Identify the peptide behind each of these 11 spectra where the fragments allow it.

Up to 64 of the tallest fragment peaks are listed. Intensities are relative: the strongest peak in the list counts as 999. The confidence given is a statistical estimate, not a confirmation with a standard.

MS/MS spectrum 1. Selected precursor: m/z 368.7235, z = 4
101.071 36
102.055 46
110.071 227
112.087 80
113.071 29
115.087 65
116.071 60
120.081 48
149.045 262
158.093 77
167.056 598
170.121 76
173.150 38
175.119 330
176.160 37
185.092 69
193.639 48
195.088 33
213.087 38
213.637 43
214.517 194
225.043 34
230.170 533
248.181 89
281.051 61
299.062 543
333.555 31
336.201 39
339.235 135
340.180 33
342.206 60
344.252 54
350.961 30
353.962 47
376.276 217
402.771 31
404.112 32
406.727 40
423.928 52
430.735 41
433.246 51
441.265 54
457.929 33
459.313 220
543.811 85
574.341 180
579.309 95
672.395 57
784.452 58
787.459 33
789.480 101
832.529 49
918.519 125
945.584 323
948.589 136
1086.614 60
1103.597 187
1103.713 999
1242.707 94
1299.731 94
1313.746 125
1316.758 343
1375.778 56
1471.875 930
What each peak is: 175.119 y1 +R, 789.480 y4 +EQK(+229.16), 918.519 y5 +E, 1086.614 y7 +PA, 543.811 y7^2+, 193.639 b1^2+ +(+229.16)-R, 342.206 b4^2+ +PAE, 406.727 b5^2+ +E, 158.093 y1-17, 1471.875 prec, 101.071 immonium Q, 102.055 immonium E, 112.087 immonium R-17, 230.170 cleaved tag
First choice: (+229.16)-RPAEEQK(+229.16)R
Est. probability: 75%

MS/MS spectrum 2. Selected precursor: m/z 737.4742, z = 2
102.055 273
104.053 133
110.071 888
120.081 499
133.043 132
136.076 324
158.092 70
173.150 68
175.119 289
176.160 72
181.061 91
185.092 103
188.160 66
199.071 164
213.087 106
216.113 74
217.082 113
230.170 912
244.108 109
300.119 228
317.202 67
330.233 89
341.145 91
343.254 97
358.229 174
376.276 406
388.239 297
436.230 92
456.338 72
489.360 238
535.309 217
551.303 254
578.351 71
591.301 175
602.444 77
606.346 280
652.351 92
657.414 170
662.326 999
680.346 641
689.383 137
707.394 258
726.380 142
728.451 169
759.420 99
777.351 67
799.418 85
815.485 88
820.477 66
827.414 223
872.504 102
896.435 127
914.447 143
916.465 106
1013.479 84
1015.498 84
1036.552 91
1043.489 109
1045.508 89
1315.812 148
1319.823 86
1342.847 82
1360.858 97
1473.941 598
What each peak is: -
First choice: no confident match

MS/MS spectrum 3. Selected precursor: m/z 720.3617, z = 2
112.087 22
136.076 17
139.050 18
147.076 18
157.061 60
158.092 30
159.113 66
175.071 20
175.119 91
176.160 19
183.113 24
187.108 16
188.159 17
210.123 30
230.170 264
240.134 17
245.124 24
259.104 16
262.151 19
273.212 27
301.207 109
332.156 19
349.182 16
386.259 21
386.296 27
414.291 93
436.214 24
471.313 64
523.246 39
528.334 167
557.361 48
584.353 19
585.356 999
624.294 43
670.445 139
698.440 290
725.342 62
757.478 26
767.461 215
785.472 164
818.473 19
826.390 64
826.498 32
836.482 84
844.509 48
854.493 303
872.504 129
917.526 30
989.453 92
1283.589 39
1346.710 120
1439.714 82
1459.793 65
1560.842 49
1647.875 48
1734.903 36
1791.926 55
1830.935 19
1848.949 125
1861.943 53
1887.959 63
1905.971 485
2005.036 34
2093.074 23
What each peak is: 175.119 y1 +R, 158.092 y1-17, 989.453 y9-17, 523.246 y10-18^2+, 1439.714 prec, 112.087 immonium R-17, 230.170 cleaved tag
First choice: (+229.16)-FGALC(+57.02)EAETGR
Est. probability: 40%

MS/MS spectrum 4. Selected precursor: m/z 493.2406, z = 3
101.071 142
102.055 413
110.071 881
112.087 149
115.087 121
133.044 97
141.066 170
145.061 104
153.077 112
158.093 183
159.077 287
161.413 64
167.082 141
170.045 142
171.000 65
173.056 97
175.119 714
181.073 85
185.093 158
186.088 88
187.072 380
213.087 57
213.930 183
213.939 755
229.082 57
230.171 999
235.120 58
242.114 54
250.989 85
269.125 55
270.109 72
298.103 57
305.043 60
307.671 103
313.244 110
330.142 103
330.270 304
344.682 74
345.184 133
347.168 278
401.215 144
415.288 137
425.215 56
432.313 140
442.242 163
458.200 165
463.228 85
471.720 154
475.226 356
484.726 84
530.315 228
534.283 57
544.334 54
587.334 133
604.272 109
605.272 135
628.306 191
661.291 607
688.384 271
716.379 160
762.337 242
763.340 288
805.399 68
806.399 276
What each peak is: -
First choice: unknown

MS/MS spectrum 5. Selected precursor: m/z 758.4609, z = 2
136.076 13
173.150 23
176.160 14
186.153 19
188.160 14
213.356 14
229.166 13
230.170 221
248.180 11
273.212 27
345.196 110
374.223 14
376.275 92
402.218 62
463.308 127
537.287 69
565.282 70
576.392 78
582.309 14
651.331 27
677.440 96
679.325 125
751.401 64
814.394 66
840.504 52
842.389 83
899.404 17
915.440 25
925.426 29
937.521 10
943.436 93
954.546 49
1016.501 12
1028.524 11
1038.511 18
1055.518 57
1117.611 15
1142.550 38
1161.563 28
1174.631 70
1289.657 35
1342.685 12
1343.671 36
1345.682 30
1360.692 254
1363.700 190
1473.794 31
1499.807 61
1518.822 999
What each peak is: 376.275 y1 +K(+229.16), 345.196 b1 +(+229.16)-D, 402.218 b2 +G, 954.546 b7, 937.521 b7-17, 374.223 a2, 230.170 cleaved tag
First choice: (+229.16)-DGTLLQPSVK(+229.16)
Est. probability: 40%

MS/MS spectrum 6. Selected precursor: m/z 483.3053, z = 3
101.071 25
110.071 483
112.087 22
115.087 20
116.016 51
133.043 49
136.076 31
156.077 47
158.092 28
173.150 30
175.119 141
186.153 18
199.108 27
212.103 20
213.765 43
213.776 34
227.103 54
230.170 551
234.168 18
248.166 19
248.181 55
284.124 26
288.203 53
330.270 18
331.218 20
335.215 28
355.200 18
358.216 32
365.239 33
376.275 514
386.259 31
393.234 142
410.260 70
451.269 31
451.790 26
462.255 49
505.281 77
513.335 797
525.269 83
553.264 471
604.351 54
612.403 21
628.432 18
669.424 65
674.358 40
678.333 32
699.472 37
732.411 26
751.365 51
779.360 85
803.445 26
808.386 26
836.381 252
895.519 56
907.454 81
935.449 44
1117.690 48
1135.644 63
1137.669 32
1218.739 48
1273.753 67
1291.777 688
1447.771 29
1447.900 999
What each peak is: 175.119 y1 +R, 1117.690 y8, 331.218 b1 +(+229.16)-T, 505.281 b3 +SS, 604.351 b4 +V, 732.411 b5 +Q, 803.445 b6 +A, 158.092 y1-17, 628.432 y3-17, 699.472 y4-17, 1447.900 prec, 101.071 immonium Q, 112.087 immonium R-17, 230.170 cleaved tag
First choice: (+229.16)-TSSVQALK(+229.16)R
Est. probability: 80%

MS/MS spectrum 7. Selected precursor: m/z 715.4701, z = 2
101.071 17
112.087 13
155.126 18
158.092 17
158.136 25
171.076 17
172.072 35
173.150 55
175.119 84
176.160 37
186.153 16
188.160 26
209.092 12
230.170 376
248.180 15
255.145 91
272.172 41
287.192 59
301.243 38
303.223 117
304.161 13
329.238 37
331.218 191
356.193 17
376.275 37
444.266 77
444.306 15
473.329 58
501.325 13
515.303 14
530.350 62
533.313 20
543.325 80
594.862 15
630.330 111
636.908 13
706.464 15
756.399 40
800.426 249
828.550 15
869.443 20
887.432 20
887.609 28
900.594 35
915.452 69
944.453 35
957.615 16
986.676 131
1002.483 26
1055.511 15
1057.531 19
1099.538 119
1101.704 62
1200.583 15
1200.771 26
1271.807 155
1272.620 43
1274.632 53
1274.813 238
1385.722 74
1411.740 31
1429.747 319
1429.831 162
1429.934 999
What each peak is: 376.275 y1 +K(+229.16), 473.329 y2 +P, 530.350 y3 +G, 887.609 y4 +K(+229.16), 444.306 y4^2+, 986.676 y5 +V, 1101.704 y6 +D, 329.238 b1 +(+229.16)-V, 444.266 b2 +D, 900.594 b4 +VK(+229.16), 957.615 b5 +G, 301.243 a1, 706.464 prec-18^2+, 1429.934 prec, 230.170 cleaved tag
First choice: (+229.16)-VDVK(+229.16)GPK(+229.16)
Est. probability: 90%
Monoisotopic mass: 1428.9273 Da
Order not shown by the fragments: none

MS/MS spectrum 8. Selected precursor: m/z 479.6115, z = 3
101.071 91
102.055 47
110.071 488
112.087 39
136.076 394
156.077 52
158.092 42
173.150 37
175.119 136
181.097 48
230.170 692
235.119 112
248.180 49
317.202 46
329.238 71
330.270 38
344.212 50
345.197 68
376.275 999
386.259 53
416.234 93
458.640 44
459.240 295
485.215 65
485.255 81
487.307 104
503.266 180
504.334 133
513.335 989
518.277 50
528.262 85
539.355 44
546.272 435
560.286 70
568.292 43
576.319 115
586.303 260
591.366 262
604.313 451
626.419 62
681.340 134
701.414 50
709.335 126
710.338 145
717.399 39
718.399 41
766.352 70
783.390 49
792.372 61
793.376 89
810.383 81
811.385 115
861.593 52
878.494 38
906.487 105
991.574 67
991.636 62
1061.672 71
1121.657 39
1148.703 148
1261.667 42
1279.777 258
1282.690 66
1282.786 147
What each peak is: -
First choice: unassigned

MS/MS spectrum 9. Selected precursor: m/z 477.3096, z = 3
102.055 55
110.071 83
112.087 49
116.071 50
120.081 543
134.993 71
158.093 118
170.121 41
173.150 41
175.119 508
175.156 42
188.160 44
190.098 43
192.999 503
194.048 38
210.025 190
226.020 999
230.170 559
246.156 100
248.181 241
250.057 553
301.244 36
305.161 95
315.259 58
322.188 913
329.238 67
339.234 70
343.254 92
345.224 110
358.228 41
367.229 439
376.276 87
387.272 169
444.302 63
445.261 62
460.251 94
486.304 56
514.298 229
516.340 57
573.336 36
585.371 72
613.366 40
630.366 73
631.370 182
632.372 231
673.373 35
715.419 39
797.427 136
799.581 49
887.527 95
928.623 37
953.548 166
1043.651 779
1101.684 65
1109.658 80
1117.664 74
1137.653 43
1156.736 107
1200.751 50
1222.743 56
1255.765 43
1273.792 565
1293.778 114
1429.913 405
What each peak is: 175.119 y1 +R, 387.272 y3 +IV, 1101.684 y7, 329.238 b1 +(+229.16)-V, 799.581 b3 +IK(+229.16), 928.623 b4 +E, 1043.651 b5 +D, 1156.736 b6 +I, 158.093 y1-17, 301.244 a1, 1429.913 prec, 102.055 immonium E, 112.087 immonium R-17, 230.170 cleaved tag
First choice: (+229.16)-VIK(+229.16)EDIVR
Est. probability: 80%

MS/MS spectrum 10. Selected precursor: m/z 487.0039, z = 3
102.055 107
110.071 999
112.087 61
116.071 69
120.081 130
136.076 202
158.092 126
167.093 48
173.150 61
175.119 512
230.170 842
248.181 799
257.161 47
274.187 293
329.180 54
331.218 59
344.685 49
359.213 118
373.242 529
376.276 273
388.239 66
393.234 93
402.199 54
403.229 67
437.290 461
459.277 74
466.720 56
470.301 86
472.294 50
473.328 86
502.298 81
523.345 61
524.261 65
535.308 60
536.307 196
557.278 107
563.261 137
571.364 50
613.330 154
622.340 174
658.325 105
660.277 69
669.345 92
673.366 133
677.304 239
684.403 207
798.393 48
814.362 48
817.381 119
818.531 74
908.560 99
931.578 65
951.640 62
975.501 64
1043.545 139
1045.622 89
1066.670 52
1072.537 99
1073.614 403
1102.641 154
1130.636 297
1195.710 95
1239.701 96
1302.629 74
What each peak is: -
First choice: unknown

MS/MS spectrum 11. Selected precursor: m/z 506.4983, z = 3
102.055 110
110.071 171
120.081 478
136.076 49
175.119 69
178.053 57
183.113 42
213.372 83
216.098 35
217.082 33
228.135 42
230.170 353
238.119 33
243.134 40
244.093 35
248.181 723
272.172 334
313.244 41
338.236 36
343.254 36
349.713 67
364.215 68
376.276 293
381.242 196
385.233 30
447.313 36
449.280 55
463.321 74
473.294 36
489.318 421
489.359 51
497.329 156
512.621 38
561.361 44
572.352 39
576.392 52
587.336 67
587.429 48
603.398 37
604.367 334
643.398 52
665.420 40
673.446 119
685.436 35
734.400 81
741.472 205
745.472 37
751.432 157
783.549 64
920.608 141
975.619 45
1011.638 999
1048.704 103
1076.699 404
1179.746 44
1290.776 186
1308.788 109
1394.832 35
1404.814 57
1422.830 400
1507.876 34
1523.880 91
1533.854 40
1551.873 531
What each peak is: -
First choice: unknown

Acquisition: Organism(s): Homo sapiens. Pilot study mapping proteome and phosphoproteome changes in Barrett's esophagus lesions versus paired adjacent normal squamous tissue and biopsies from non-Barrett's patients. Two cohorts of ten biopsies each (discovery, deeply fractionated; validation, shallow) were TMT-multiplexed, with phosphopeptide enrichment. The proteins were cleaved with trypsin. These spectra were measured on Q Exactive HF-X. Peaks come from MaxQuant's processed lists, in which most multiply charged fragments are given as 1+.